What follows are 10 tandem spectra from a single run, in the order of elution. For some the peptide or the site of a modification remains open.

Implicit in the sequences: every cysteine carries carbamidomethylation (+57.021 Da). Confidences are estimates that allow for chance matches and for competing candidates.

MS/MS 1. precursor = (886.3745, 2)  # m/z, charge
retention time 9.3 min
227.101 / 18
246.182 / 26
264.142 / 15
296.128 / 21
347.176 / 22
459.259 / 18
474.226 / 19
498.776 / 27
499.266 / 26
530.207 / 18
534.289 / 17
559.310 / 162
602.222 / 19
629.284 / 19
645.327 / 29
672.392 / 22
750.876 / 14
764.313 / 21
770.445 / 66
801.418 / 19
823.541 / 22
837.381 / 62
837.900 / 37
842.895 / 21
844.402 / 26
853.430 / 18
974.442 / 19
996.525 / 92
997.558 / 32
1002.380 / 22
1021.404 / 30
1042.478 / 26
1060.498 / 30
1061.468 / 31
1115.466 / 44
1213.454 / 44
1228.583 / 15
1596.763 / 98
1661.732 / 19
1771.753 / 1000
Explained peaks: y2 246.182 | y5 559.310 | y6 672.392 | b11 1213.454 | y11-H3PO4 1228.583 | b10-H3PO4 1002.380 | b11-H3PO4 1115.466 | precursor-H3PO4^2+ 837.381 | precursor 1771.753
What it could be:
1. APGGYNS(+79.97)DEEIPSEVK [probable]
Precursor error: -0.3 ppm | Cleavages seen: 3 of 15

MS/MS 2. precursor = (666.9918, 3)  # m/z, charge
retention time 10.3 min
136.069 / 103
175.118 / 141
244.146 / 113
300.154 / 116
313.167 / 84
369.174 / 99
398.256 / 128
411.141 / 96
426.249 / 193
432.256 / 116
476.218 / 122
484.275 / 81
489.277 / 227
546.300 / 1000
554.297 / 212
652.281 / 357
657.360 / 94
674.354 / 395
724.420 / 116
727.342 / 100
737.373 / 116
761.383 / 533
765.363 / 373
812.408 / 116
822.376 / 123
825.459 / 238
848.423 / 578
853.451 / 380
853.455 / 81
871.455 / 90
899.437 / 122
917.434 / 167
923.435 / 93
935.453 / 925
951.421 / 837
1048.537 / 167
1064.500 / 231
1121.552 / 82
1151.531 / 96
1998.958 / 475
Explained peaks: y1 175.118 | y4 432.256 | y5 489.277 | y6 546.300 | y7 674.354 | y8 761.383 | y9 848.423 | y10 935.453 | y11 1048.537 | b3 411.141 | b5 652.281 | b6 765.363 | b7 822.376 | b8 951.421 | b8^2+ 476.218 | b9 1064.500 | b10 1151.531 | b13^2+ 727.342 | y10-H2O 917.434 | b3-H3PO4 313.167 | b4-H3PO4 426.249 | b5-H3PO4 554.297 | b7-H3PO4 724.420 | b8-H3PO4 853.451 | a6 737.373 | a8 923.435 | precursor 1998.958 | internal IGE 300.154
What it could be:
1. SRS(+79.97)IQIGEISSSQGGSVAR [favoured]
2. S(+79.97)RSIQIGEISSSQGGSVAR [outside chance]
The fragments leave the site open.

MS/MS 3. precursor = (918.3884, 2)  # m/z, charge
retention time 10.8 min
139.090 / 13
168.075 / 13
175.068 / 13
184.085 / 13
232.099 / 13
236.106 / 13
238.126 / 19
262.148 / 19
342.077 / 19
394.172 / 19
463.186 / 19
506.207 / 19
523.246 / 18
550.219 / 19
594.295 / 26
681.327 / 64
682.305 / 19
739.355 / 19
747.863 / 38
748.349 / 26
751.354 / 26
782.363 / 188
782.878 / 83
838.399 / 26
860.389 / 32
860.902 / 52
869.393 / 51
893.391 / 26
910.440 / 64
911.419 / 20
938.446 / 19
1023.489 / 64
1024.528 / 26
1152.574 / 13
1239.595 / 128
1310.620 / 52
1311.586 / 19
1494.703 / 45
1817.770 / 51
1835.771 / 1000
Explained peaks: y4 523.246 | y5 594.295 | y6 681.327 | y7 782.363 | y8 910.440 | y10 1152.574 | y11 1239.595 | y12 1310.620 | y14 1494.703 | y14^2+ 747.863 | b2 175.068 | b3 342.077 | y8-NH3 893.391 | y14-NH3^2+ 739.355 | precursor-H3PO4^2+ 869.393
What it could be:
1. SSS(+79.97)PSASELQTSANFDK [favoured]
2. S(+79.97)SSPSASELQTSANFDK [outside chance]
3. SS(+79.97)SPSASELQTSANFDK [outside chance]
The fragments leave the site open.

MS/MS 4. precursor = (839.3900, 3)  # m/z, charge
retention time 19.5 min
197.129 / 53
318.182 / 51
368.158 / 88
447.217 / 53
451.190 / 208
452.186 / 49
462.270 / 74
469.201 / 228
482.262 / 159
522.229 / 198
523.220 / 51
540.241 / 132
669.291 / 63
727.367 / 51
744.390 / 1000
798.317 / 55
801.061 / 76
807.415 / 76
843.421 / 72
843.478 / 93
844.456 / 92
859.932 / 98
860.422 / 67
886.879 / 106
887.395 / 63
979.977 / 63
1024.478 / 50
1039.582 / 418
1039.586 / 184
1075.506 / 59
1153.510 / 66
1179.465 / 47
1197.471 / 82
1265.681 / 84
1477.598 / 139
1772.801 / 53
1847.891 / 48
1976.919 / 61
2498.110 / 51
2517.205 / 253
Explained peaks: y3 318.182 | y4 447.217 | y7 744.390 | y10 1039.582 | y12 1265.681 | y16^2+ 859.932 | y17 1847.891 | y18 1976.919 | y19^2+ 1024.478 | b3 368.158 | b4 469.201 | b5 540.241 | b6 669.291 | b7 798.317 | b13 1477.598 | b16 1772.801 | b16^2+ 886.879 | y7-NH3 727.367 | y18-H2O^2+ 979.977 | b4-H2O 451.190 | b4-NH3 452.186 | b5-H2O 522.229 | b5-NH3 523.220 | b11-H3PO4 1153.510 | internal PV 197.129
What it could be:
1. (-17.03)-QQQTAEEGKTS(+79.97)PEPVVPSIENGK [favoured]
2. (-17.03)-QQQTAEEGKT(+79.97)SPEPVVPSIENGK [outside chance]
The fragments leave the site open.

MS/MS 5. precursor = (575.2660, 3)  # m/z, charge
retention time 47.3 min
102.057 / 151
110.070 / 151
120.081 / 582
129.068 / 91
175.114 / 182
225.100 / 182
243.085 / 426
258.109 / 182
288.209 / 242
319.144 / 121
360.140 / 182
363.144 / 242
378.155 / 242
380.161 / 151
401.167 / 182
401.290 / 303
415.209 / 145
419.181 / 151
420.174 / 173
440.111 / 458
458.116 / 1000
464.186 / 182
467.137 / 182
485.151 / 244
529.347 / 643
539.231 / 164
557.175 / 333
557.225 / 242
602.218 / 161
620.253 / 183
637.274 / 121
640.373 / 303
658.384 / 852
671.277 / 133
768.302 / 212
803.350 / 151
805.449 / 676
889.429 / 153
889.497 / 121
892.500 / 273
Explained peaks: y3 401.290 | y4 529.347 | y5 658.384 | y6 805.449 | y7 892.500 | b3 380.161 | y5-H2O 640.373 | b2-H2O 225.100 | b3-NH3 363.144 | b4-NH3 464.186 | b6-H3PO4 637.274 | b6-H3PO4^2+ 319.144 | internal EQ 258.109 | imm. H 110.070 | imm. F 120.081
What it could be:
1. QNHTSS(+79.97)PSFEQLIR [favoured]
2. QNHTS(+79.97)SPSFEQLIR [outside chance]
The fragments leave the site open.

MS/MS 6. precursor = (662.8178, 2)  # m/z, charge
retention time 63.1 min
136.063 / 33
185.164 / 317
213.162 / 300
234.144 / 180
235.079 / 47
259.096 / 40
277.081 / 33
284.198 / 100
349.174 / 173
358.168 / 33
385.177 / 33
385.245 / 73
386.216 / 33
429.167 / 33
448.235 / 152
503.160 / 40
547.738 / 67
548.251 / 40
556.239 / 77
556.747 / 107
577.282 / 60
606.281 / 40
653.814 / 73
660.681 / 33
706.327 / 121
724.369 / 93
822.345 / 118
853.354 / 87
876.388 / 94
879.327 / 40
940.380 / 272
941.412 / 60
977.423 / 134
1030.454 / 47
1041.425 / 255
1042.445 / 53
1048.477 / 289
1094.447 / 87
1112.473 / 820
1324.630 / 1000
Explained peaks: y2 234.144 | y3 349.174 | y4 448.235 | y5 577.282 | y6 706.327 | y7 853.354 | y8 940.380 | y9 1041.425 | y10 1112.473 | y10^2+ 556.747 | y11^2+ 606.281 | b2 213.162 | b3 284.198 | b4 385.245 | y8-CH4SO 876.388 | y10-CH4SO 1048.477 | y10-H2O 1094.447 | y10-H2O^2+ 547.738 | a2 185.164 | precursor-H2O^2+ 653.814 | precursor 1324.630
What it could be:
1. LVATSM(+15.99)EEVDSK [secure]
Precursor error: -1.3 ppm | Cleavages seen: 10 of 11

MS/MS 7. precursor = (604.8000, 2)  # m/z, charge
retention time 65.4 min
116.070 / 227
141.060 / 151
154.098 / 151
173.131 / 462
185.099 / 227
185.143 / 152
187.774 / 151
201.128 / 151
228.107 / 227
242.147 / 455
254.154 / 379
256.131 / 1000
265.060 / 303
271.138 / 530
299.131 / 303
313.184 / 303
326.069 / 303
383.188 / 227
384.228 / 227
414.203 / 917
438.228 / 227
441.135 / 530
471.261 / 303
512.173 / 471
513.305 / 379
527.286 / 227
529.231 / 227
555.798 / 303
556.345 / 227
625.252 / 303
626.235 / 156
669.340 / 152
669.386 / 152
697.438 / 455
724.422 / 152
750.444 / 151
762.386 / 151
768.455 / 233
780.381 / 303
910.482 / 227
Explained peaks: y1 116.070 | y4 441.135 | y5 512.173 | y6 625.252 | b5 513.305 | b7 697.438 | b8 768.455 | y2-H2O 265.060 | y3-H3PO4 256.131 | y5-H3PO4 414.203 | y6-H3PO4 527.286 | y10-H3PO4 910.482 | b8-H2O 750.444 | a2 173.131 | internal IQ 242.147 | internal QAA 271.138 | internal IQA 313.184
What it could be:
1. SIIQAAIASAS(+79.97)P [secure]
Precursor error: +0.4 ppm | Cleavages seen: 5 of 11

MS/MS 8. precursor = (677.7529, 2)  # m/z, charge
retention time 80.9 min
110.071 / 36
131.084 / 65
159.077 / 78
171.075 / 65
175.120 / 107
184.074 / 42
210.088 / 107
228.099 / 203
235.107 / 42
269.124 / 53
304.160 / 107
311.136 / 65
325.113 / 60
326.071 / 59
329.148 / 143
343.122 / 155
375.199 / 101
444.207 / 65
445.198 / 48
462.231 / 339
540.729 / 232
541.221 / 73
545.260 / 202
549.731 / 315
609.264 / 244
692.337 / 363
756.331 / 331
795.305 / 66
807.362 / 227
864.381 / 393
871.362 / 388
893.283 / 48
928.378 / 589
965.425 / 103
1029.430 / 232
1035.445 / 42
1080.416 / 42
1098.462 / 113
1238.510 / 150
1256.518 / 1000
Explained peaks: y1 175.120 | y2 304.160 | y3 375.199 | y4 462.231 | y5 609.264 | y6 756.331 | y7 871.362 | y8 928.378 | y9 1029.430 | b2 159.077 | b3 326.071 | b8 893.283 | y4-NH3 445.198 | y6-CH4SO 692.337 | y7-CH4SO 807.362 | y8-CH4SO 864.381 | y10-H3PO4 1098.462 | y10-H3PO4^2+ 549.731 | b3-H3PO4 228.099 | b4-H3PO4 329.148 | b8-H3PO4 795.305
What it could be:
1. SAS(+79.97)TGDFM(+15.99)SAER [secure]
Precursor error: +0.3 ppm | Cleavages seen: 10 of 11

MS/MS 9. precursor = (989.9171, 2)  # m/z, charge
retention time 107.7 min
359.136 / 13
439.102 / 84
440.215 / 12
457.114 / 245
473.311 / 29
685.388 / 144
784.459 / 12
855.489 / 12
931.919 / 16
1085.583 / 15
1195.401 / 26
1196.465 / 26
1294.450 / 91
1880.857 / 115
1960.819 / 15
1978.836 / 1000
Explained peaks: y5 473.311 | y7 685.388 | y8 784.459 | y9 855.489 | y11 1085.583 | b11 1294.450 | b11-H3PO4 1196.465 | precursor 1978.836
What it could be:
1. HSES(+79.97)EEDTEAVPDAGVVK [uncertain]
2. HS(+79.97)ESEEDTEAVPDAGVVK [uncertain]
The fragments leave the site open.

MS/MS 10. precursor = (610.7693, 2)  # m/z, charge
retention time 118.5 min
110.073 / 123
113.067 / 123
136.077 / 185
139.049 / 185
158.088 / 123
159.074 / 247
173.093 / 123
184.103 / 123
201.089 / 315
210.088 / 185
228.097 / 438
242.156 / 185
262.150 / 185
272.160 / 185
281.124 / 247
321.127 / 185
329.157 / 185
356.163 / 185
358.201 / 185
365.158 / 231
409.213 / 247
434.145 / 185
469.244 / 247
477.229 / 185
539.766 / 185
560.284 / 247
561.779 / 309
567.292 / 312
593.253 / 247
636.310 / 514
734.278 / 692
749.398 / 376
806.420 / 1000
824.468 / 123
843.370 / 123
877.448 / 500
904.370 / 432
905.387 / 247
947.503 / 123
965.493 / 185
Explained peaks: y2 262.150 | y3 409.213 | y5 567.292 | y6 734.278 | y8 904.370 | b2 159.074 | y1-NH3 158.088 | y6-H3PO4 636.310 | y7-H3PO4 749.398 | y8-H3PO4 806.420 | y9-H3PO4 877.448 | b3-H2O 228.097 | b6-H2O 469.244 | precursor-H3PO4^2+ 561.779
What it could be:
1. GTSAGLS(+79.97)ASFSR [favoured]
2. GTSAGLSAS(+79.97)FSR [outside chance]
The fragments leave the site open.

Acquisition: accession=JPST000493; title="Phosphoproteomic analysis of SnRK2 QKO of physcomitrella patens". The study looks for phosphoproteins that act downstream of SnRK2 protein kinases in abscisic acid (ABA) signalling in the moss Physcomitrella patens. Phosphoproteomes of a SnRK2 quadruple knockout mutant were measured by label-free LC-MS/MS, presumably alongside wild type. Experimental condition: organism: Physcomitrella patens. The proteins had been digested by trypsin. Instrument | TripleTOF 5600.